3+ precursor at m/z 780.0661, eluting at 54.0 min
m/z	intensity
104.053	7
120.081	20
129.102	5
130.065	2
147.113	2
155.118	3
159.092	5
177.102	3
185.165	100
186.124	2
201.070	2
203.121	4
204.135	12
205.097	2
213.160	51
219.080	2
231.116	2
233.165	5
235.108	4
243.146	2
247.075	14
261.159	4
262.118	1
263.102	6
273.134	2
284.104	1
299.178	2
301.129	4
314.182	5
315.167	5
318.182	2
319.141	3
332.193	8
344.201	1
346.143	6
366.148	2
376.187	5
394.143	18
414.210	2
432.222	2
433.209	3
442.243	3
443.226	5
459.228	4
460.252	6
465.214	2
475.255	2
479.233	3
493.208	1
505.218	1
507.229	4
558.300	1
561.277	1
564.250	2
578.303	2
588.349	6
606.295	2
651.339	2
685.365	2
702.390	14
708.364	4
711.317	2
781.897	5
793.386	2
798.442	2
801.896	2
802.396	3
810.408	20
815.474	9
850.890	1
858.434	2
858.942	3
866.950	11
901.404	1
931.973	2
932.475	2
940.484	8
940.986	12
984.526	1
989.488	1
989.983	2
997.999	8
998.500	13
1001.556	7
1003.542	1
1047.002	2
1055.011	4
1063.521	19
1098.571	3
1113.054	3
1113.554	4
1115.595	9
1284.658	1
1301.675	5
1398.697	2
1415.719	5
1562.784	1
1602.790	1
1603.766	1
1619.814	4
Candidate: IVMDFLGFNWNWINKQQGK
Confidence: 0.99
Modified residues: none | Calculated monoisotopic mass: 2337.1728 Da | Share of listed intensity explained: 94% | Source protein: Hypoxia-inducible factor 1-alpha inhibitor (HIF1AN, Q9NWT6) | Location: 158-176 | Taxon: Homo sapiens | Measured neutral mass: 2337.176 Da | Order not fixed by the main ion series: none
Peak labels: 147.113 = y1; 204.135 = y2; 332.193 = y3; 460.252 = y4; 588.349 = y5; 702.390 = y6; 815.474 = y7; 1001.556 = y8; 1115.595 = y9; 558.300 = y9^2; 1301.675 = y10; 651.339 = y10^2; 1415.719 = y11; 708.364 = y11^2; 1562.784 = y12; 781.897 = y12^2; 1619.814 = y13; 810.408 = y13^2; 866.950 = y14^2; 940.484 = y15^2; 997.999 = y16^2; 1063.521 = y17^2; 1113.054 = y18^2; 213.160 = b2; 344.201 = b3; 459.228 = b4; 606.295 = b5; 129.102 = y1-H2O; 186.124 = y2-H2O; 314.182 = y3-H2O; 315.167 = y3-NH3; 442.243 = y4-H2O; 443.226 = y4-NH3; 685.365 = y6-NH3; 798.442 = y7-NH3; 984.526 = y8-NH3; 1098.571 = y9-NH3; 1284.658 = y10-NH3; 1398.697 = y11-NH3; 1602.790 = y13-NH3; 801.896 = y13-NH3^2; 858.434 = y14-NH3^2; 931.973 = y15-NH3^2; 989.488 = y16-NH3^2; 1055.011 = y17-NH3^2; 185.165 = a2; 578.303 = a5; 177.102 = int GF-CO; 203.121 = int VM-CO; 205.097 = int GF; 219.080 = int MD-CO; 231.116 = int VM; 233.165 = int FL-CO; 235.108 = int DF-CO; 243.146 = int NK; 247.075 = int MD; 261.159 = int FL; 262.118 = int FN; 263.102 = int DF; 273.134 = int NW-CO; 301.129 = int NW; 318.182 = int FLG; 319.141 = int GFN; 346.143 = int VMD; 376.187 = int DFL; 394.143 = int MDF; 432.222 = int LGFN; 433.209 = int DFLG; 505.218 = int GFNW; 507.229 = int MDFL; 104.053 = immonium M; 120.081 = immonium F; 159.092 = immonium W; 802.396 = y13-NH3^2 13C; 858.942 = y14-NH3^2 13C; 932.475 = y15-NH3^2 13C; 940.986 = y15^2 13C; 989.983 = y16-NH3^2 13C; 998.500 = y16^2 13C; 1113.554 = y18^2 13C

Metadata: organism=Homo sapiens. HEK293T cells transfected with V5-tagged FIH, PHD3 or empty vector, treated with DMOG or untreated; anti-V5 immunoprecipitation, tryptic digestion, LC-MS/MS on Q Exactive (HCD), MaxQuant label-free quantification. Conditions of this sample: strain: HEK293T; medium: DMEM with 10% fetal calf serum and 2 mM glutamine; method: Q Exactive, HCD, label-free. Protease: trypsin. Fragmentation = HCD.